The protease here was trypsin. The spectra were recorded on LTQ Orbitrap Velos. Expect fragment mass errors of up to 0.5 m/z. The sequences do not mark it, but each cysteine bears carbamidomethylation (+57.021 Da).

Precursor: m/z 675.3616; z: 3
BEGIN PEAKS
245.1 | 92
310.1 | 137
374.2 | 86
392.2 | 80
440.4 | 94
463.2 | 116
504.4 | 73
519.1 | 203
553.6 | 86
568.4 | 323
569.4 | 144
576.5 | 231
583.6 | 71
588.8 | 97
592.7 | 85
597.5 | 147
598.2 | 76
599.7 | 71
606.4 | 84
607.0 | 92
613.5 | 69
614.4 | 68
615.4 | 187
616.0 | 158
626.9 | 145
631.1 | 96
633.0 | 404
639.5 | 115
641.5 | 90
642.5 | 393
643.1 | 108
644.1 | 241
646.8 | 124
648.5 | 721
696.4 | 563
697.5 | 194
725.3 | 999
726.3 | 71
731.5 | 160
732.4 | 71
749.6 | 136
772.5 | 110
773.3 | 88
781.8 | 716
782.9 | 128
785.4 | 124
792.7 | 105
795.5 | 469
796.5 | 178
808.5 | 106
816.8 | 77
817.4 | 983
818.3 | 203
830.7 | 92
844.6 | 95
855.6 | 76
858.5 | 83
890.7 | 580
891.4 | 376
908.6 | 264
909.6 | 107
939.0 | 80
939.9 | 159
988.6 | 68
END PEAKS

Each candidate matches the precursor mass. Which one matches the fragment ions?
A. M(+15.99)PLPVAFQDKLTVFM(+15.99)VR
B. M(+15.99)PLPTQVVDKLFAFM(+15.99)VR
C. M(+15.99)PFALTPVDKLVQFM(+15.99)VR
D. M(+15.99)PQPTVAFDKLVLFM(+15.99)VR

C. Totals of matched b and y ions: 7 for A, 6 for B, 16 for C and 5 for D.

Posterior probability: 0.99
Peak identities:
mz,ion
725.3,y12^2
817.4,y14^2
781.8,y13^2
890.7,y15^2
696.4,y5
795.5,y6
568.4,y4
908.6,y7
576.5,y9^2 or b5
519.1,y8^2
697.5,y5 iso1
615.4,b11^2
796.5,y6 iso1
569.4,y4 iso1
463.2,b4
909.6,y7 iso1
245.1,b2
374.2,b3-H2O
606.4,b11-H2O^2
939.0,y16^2
392.2,b3
855.6,b8-H2O
988.6,b9